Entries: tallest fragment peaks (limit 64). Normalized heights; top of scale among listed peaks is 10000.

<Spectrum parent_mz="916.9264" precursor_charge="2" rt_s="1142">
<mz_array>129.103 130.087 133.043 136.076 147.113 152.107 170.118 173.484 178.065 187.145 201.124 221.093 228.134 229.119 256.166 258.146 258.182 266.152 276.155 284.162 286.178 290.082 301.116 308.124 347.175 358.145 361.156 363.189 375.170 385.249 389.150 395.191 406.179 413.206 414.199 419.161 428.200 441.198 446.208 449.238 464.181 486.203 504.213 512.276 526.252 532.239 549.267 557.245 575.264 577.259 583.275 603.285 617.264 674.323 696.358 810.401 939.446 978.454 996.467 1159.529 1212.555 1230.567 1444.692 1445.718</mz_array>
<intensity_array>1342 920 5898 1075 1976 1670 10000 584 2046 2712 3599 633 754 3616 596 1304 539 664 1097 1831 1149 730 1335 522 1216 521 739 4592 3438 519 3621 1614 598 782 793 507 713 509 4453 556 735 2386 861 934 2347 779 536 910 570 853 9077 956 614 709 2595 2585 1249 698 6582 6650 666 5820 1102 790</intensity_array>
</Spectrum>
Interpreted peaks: {"129.103": "y1-H2O", "130.087": "y1-NH3", "133.043": "Imm-C(cam)", "136.076": "Imm-Y", "147.113": "y1", "201.124": "a2", "221.093": "internal YG", "228.134": "internal NI", "229.119": "b2", "258.146": "y2-H2O", "258.182": "internal K(+86.04)A-CO", "276.155": "y2", "286.178": "internal K(+86.04)A", "290.082": "internal EC(+57.02)", "301.116": "internal GEN", "308.124": "internal GYS", "347.175": "internal C(+57.02)K(+86.04)-CO", "361.156": "a3", "363.189": "y3", "375.170": "internal C(+57.02)K(+86.04)", "389.150": "b3", "414.199": "internal GENI", "446.208": "internal C(+57.02)K(+86.04)A", "449.238": "internal K(+86.04)AY", "464.181": "internal YGEN", "486.203": "internal EC(+57.02)K(+86.04)-H2O", "504.213": "internal EC(+57.02)K(+86.04)", "526.252": "y4", "583.275": "y5", "603.285": "b4", "674.323": "b5", "696.358": "y6", "810.401": "y7", "939.446": "y8", "978.454": "y9-H2O", "996.467": "y9", "1159.529": "y10", "1212.555": "y11-H2O", "1230.567": "y11", "1444.692": "y12"}
Best match: VEC(+57.02)K(+86.04)AYGENIGYSEK, probability 90%
Calculated monoisotopic mass: 1831.8298 Da
Cleavages seen: 13 of 14
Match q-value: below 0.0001
Protein match: Sodium/potassium-transporting ATPase subunit beta-1 (Atp1b1, P14094)
Residues: 275-289
Protein's organism: Mus musculus
Order not shown by the fragments: V1-E2

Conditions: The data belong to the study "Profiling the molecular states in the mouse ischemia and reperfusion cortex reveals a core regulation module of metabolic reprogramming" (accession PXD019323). This sample is of Mus musculus origin. Digestion protease: trypsin. Spectra were recorded on Q Exactive Plus using HCD fragmentation.